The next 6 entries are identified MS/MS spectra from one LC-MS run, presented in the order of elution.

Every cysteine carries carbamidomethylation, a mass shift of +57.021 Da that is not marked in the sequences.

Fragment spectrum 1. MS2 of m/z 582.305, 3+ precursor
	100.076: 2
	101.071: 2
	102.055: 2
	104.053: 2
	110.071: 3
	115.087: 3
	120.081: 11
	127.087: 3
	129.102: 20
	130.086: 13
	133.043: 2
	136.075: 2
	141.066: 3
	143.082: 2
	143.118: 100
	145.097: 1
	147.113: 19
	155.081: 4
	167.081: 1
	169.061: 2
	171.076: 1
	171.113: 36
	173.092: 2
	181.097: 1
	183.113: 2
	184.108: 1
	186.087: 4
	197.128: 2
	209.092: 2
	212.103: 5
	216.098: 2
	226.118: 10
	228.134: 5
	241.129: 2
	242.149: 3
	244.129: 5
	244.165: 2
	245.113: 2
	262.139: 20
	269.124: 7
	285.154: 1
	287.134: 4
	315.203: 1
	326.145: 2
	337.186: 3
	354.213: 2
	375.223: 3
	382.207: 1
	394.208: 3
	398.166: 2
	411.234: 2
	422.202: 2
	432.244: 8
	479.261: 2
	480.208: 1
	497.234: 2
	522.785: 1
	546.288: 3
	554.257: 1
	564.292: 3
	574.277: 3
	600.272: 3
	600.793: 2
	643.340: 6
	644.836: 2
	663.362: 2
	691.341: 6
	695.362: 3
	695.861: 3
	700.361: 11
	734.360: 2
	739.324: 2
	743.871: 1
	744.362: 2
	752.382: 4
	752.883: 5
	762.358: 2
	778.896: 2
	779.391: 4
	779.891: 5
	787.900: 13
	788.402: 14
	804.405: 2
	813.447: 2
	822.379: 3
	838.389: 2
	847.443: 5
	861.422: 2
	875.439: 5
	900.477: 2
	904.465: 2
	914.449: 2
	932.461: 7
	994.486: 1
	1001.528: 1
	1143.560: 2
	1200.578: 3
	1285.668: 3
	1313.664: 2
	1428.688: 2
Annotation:
m/z 147.113: y(1)
m/z 262.139: y(2)
m/z 375.223: y(3)
m/z 432.244: y(4)
m/z 546.288: y(5)
m/z 643.340: y(6)
m/z 700.361: y(7)
m/z 813.447: y(8)
m/z 900.477: y(9)
m/z 1001.528: y(10)
m/z 644.836: y(12)^2
m/z 695.362: y(13)^2
m/z 752.382: y(14)^2
m/z 787.900: y(15)^2
m/z 171.113: b(2)
m/z 242.149: b(3)
m/z 932.461: b(9)
m/z 1313.664: b(13)
m/z 129.102: y(1)-H2O
m/z 130.086: y(1)-NH3
m/z 244.129: y(2)-H2O
m/z 245.113: y(2)-NH3
m/z 743.871: y(14)-NH3^2
m/z 778.896: y(15)-H2O^2
m/z 779.391: y(15)-NH3^2
m/z 914.449: b(9)-H2O
m/z 143.118: a(2)
m/z 904.465: a(9)
m/z 1285.668: a(13)
m/z 127.087: int GP-CO
m/z 155.081: int GP
m/z 184.108: int PN-CO
m/z 186.087: int AN
m/z 212.103: int PN
m/z 216.098: int NT
m/z 269.124: int GPN
m/z 285.154: int VAN
m/z 287.134: int ANT
m/z 326.145: int GPNG
m/z 382.207: int LGPN
m/z 497.234: int PNGLD
m/z 104.053: imm. M
m/z 695.861: y(13)^2+i
m/z 752.883: y(14)^2+i
m/z 779.891: y(15)-NH3^2+i
m/z 788.402: y(15)^2+i
Potential peptides:
1. AVANTMRTSLGPNGLDK, probability 99%
Modifications: none | Cleavages seen: 14 of 16 | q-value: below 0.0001 | Precursor neutral mass: 1743.893 Da

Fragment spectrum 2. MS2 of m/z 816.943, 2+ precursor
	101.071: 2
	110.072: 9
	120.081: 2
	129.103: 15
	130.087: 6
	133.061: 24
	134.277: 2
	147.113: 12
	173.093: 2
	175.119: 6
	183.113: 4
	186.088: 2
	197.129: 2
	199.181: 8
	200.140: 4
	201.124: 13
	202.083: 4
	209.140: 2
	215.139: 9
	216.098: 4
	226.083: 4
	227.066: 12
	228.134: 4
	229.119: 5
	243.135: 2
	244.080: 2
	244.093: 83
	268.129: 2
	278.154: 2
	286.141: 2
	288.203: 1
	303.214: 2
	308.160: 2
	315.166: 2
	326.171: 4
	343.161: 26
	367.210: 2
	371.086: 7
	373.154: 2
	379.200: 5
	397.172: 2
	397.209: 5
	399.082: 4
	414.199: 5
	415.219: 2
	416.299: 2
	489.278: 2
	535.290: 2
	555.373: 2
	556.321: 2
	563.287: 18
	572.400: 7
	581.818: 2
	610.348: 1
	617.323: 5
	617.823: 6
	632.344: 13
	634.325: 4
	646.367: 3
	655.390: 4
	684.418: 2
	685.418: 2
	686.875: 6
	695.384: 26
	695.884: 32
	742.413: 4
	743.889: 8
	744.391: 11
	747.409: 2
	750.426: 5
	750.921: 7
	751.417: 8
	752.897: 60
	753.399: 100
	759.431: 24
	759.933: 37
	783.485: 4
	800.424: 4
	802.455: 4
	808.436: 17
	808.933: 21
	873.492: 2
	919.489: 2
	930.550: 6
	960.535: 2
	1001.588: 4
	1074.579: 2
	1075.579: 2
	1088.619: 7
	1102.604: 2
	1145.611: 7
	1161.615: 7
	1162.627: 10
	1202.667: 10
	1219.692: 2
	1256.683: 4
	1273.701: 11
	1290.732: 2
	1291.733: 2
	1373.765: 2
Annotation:
m/z 147.113: y(1)
m/z 303.214: y(2)
m/z 416.299: y(3)
m/z 572.400: y(4)
m/z 1219.692: y(10)
m/z 610.348: y(10)^2
m/z 1290.732: y(11)
m/z 759.431: y(13)^2
m/z 244.093: b(2)
m/z 343.161: b(3)
m/z 414.199: b(4)
m/z 743.889: b(13)^2
m/z 129.103: y(1)-H2O
m/z 130.087: y(1)-NH3
m/z 555.373: y(4)-NH3
m/z 684.418: y(5)-NH3
m/z 783.485: y(6)-NH3
m/z 930.550: y(7)-NH3
m/z 1001.588: y(8)-NH3
m/z 1088.619: y(9)-NH3
m/z 1202.667: y(10)-NH3
m/z 1273.701: y(11)-NH3
m/z 750.426: y(13)-H2O^2
m/z 750.921: y(13)-NH3^2
m/z 226.083: b(2)-H2O
m/z 227.066: b(2)-NH3
m/z 397.172: b(4)-NH3
m/z 216.098: a(2)
m/z 315.166: a(3)
m/z 808.436: precursor-NH3^2
m/z 101.071: imm. Q
m/z 120.081: imm. F
m/z 744.391: b(13)^2+i
m/z 751.417: y(13)-NH3^2+i
m/z 759.933: y(13)^2+i
m/z 808.933: precursor-NH3^2+i
m/z 1291.733: y(11)+i
Potential peptides:
1. DQVANSAFVERLRK, probability 99%
Modifications: none | Cleavages seen: 8 of 13 | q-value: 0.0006 | Precursor neutral mass: 1631.871 Da

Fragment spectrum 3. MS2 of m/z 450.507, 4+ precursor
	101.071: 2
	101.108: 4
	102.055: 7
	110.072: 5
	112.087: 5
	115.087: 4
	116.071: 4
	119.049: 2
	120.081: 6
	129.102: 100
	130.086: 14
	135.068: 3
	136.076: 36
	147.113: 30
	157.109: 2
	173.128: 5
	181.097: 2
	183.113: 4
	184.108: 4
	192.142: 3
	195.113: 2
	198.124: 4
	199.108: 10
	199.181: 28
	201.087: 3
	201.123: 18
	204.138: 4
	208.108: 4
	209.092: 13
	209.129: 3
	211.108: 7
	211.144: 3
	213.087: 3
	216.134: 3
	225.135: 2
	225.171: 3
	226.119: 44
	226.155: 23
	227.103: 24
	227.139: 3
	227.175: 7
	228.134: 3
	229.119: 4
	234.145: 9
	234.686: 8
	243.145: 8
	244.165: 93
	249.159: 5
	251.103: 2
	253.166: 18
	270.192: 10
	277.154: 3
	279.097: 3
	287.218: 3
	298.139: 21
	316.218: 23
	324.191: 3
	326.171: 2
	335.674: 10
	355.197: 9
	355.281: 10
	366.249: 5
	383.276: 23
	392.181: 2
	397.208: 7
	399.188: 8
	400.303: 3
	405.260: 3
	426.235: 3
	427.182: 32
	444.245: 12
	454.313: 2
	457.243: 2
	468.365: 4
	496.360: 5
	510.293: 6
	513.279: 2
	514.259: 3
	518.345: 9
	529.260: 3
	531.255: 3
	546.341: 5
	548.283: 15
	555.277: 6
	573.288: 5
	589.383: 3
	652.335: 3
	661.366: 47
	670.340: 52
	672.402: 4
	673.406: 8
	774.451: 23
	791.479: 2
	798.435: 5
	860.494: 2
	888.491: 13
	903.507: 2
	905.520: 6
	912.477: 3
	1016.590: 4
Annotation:
m/z 147.113: y(1)
m/z 244.165: y(2)
m/z 444.245: y(4)
m/z 573.288: y(5)
m/z 670.340: y(6)
m/z 335.674: y(6)^2
m/z 798.435: y(7)
m/z 912.477: y(8)
m/z 652.335: y(11)^2
m/z 227.175: b(2)
m/z 383.276: b(3)
m/z 192.142: b(3)^2
m/z 496.360: b(4)
m/z 774.451: b(6)
m/z 129.102: y(1)-H2O
m/z 130.086: y(1)-NH3
m/z 226.155: y(2)-H2O
m/z 227.139: y(2)-NH3
m/z 355.197: y(3)-H2O
m/z 426.235: y(4)-H2O
m/z 555.277: y(5)-H2O
m/z 366.249: b(3)-NH3
m/z 199.181: a(2)
m/z 355.281: a(3)
m/z 468.365: a(4)
m/z 298.139: int PEA
m/z 392.181: int IYD
m/z 427.182: int PEAE
m/z 546.341: int LRIY
m/z 548.283: int RIYD
m/z 101.108: imm. K
m/z 102.055: imm. E
m/z 112.087: imm. R-NH3
m/z 136.076: imm. Y
Potential peptides:
1. LLRIYDLNKPEAEPK, probability 99%
Modifications: none | Cleavages seen: 11 of 14 | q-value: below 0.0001 | Precursor neutral mass: 1797.999 Da

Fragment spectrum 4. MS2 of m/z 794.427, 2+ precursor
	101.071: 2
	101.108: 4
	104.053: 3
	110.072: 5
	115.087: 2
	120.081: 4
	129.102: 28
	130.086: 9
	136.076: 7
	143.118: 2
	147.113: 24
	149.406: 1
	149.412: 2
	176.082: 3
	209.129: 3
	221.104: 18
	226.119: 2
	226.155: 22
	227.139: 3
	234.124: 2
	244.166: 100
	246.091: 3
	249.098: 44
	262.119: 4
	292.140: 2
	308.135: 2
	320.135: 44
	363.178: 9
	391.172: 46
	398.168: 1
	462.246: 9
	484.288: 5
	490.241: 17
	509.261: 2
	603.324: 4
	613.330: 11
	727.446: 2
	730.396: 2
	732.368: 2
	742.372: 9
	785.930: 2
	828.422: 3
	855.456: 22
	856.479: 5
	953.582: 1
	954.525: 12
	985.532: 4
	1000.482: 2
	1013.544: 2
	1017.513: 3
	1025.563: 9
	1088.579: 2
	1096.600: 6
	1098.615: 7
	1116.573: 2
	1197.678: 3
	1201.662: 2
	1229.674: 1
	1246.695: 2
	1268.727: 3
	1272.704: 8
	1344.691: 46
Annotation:
m/z 147.113: y(1)
m/z 244.166: y(2)
m/z 727.446: y(6)
m/z 985.532: y(8)
m/z 1098.615: y(9)
m/z 1197.678: y(10)
m/z 1268.727: y(11)
m/z 249.098: b(2)
m/z 320.135: b(3)
m/z 391.172: b(4)
m/z 490.241: b(5)
m/z 603.324: b(6)
m/z 732.368: b(7)
m/z 1017.513: b(9)
m/z 509.261: b(9)^2
m/z 1116.573: b(10)
m/z 1229.674: b(11)
m/z 1344.691: b(12)
m/z 129.102: y(1)-H2O
m/z 130.086: y(1)-NH3
m/z 226.155: y(2)-H2O
m/z 227.139: y(2)-NH3
m/z 730.396: y(13)-NH3^2
m/z 1000.482: b(9)-NH3
m/z 221.104: a(2)
m/z 292.140: a(3)
m/z 363.178: a(4)
m/z 462.246: a(5)
m/z 1088.579: a(10)
m/z 1201.662: a(11)
m/z 484.288: int RVLD
m/z 101.071: imm. Q
m/z 101.108: imm. K
m/z 110.072: imm. H
Potential peptides:
1. [Gln->pyro-Glu]-QHAAVLEERVLDPK, probability 99%
Modifications: cyclisation to pyroglutamate on the N-terminus | Cleavages seen: 12 of 13 | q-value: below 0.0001 | Precursor neutral mass: 1586.839 Da

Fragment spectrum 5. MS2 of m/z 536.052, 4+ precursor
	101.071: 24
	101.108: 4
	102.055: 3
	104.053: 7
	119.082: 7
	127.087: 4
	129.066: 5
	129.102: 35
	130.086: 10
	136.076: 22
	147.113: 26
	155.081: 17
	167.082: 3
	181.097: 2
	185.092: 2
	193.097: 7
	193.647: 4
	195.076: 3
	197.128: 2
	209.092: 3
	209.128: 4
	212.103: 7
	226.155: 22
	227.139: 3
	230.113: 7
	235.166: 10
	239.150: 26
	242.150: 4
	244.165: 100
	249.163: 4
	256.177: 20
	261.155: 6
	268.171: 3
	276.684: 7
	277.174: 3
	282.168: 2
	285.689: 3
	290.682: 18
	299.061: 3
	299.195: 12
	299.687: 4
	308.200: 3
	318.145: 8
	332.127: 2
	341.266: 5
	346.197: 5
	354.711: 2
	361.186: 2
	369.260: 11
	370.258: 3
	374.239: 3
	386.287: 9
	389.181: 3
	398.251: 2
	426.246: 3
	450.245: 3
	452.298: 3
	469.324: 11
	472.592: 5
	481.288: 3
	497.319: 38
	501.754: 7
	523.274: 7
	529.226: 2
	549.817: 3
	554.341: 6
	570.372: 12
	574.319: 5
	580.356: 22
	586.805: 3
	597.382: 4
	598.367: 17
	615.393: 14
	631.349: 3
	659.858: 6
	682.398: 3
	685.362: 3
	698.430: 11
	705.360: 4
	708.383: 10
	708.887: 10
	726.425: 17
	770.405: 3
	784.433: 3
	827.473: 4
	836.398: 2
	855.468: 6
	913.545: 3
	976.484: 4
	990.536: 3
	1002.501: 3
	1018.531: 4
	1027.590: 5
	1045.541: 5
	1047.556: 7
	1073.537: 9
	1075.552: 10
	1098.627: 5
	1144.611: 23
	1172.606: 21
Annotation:
m/z 147.113: y(1)
m/z 244.165: y(2)
m/z 913.545: y(8)
m/z 1027.590: y(9)
m/z 1098.627: y(10)
m/z 549.817: y(10)^2
m/z 631.349: y(11)^2
m/z 659.858: y(12)^2
m/z 708.383: y(13)^2
m/z 472.592: y(13)^3
m/z 256.177: b(2)
m/z 369.260: b(3)
m/z 497.319: b(4)
m/z 249.163: b(4)^2
m/z 598.367: b(5)
m/z 299.687: b(5)^2
m/z 726.425: b(6)
m/z 129.102: y(1)-H2O
m/z 130.086: y(1)-NH3
m/z 226.155: y(2)-H2O
m/z 227.139: y(2)-NH3
m/z 239.150: b(2)-NH3
m/z 580.356: b(5)-H2O
m/z 290.682: b(5)-H2O^2
m/z 354.711: b(6)-H2O^2
m/z 341.266: a(3)
m/z 469.324: a(4)
m/z 570.372: a(5)
m/z 698.430: a(6)
m/z 127.087: int PG-CO
m/z 155.081: int PG
m/z 197.128: int VP
m/z 212.103: int QT-H2O
m/z 230.113: int QT
m/z 242.150: int IQ
m/z 318.145: int PGY
m/z 389.181: int PGYA
m/z 398.251: int RIQ
m/z 101.071: imm. Q
m/z 101.108: imm. K
m/z 102.055: imm. E
m/z 136.076: imm. Y
m/z 708.887: y(13)^2+i
Potential peptides:
1. VRIQTQPGYANTLREAVPK, probability 98%
Modifications: none | Cleavages seen: 12 of 18 | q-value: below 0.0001 | Precursor neutral mass: 2140.179 Da
Likely interfering peptide: KLPSQSEMMAEINK, 3+, precursor 535.94. Ions: y(2) 261.155, y(3) 374.239, y(5) 574.319, y(6) 705.360, b(7) 770.405, y(7) 836.398

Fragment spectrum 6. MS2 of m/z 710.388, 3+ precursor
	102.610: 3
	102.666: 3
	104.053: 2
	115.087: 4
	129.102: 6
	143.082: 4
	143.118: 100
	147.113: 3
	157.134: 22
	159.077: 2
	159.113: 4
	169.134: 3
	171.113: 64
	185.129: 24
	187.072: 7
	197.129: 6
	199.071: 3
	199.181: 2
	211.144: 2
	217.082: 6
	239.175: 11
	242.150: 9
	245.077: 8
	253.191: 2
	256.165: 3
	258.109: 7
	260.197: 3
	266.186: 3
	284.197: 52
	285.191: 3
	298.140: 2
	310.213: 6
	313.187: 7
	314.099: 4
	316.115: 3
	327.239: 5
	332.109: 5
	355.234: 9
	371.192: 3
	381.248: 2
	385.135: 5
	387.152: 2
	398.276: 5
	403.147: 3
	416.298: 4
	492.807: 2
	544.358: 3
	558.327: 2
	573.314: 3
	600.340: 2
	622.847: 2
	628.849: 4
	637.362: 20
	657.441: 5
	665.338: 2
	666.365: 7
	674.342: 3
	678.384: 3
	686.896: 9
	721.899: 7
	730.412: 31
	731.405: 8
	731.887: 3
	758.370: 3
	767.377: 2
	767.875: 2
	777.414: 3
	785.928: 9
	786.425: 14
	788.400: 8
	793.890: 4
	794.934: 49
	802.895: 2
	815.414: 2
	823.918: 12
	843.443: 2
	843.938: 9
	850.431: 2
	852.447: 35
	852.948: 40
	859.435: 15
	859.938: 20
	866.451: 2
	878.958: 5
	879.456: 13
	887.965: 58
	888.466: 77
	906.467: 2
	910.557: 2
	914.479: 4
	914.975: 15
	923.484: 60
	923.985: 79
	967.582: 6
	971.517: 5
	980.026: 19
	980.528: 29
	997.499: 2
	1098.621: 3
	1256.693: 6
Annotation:
m/z 147.113: y(1)
m/z 260.197: y(2)
m/z 416.298: y(3)
m/z 544.358: y(4)
m/z 657.441: y(5)
m/z 492.807: y(8)^2
m/z 558.327: y(9)^2
m/z 637.362: y(11)^2
m/z 686.896: y(12)^2
m/z 730.412: y(13)^2
m/z 794.934: y(14)^2
m/z 852.447: y(15)^2
m/z 887.965: y(16)^2
m/z 923.484: y(17)^2
m/z 980.026: y(18)^2
m/z 171.113: b(2)
m/z 284.197: b(3)
m/z 355.234: b(4)
m/z 129.102: y(1)-H2O
m/z 910.557: y(7)-NH3
m/z 967.582: y(8)-NH3
m/z 1098.621: y(9)-NH3
m/z 600.340: y(10)-NH3^2
m/z 1256.693: y(11)-NH3
m/z 628.849: y(11)-NH3^2
m/z 678.384: y(12)-NH3^2
m/z 721.899: y(13)-NH3^2
m/z 785.928: y(14)-H2O^2
m/z 786.425: y(14)-NH3^2
m/z 843.443: y(15)-H2O^2
m/z 843.938: y(15)-NH3^2
m/z 878.958: y(16)-H2O^2
m/z 879.456: y(16)-NH3^2
m/z 914.479: y(17)-H2O^2
m/z 914.975: y(17)-NH3^2
m/z 971.517: y(18)-NH3^2
m/z 266.186: b(3)-H2O
m/z 143.118: a(2)
m/z 327.239: a(4)
m/z 115.087: int AA-CO
m/z 143.082: int AA
m/z 157.134: int LA-CO
m/z 159.077: int GT
m/z 185.129: int LA
m/z 187.072: int AD
m/z 199.071: int ES-H2O
m/z 217.082: int ES
m/z 242.150: int LQ
m/z 245.077: int DE
m/z 256.165: int LAA
m/z 258.109: int AAD
m/z 314.099: int DES-H2O
m/z 316.115: int ADE
m/z 332.109: int DES
m/z 371.192: int LAAD
m/z 387.152: int AADE
m/z 403.147: int ADES
m/z 104.053: imm. M
m/z 852.948: y(15)^2+i
m/z 888.466: y(16)^2+i
m/z 923.985: y(17)^2+i
m/z 980.528: y(18)^2+i
Potential peptides:
1. GILAADESVGTMGNRLQRIK, probability 99%
Modifications: none | Cleavages seen: 15 of 19 | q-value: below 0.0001 | Precursor neutral mass: 2128.142 Da

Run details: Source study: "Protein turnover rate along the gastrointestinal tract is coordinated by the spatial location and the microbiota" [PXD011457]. The specimen is from Mus musculus. Epithelial cells were lysed in boiling SDS buffer, digested with LysC by FASP and fractionated by SAX into pH fractions. Mucus samples were prepared by FASP with guanidinium chloride. Analysis was by nanoLC-MS/MS on a Q Exactive. Conditions of this sample: fraction: SAX fraction pH 11. Method used for fragmentation: HCD.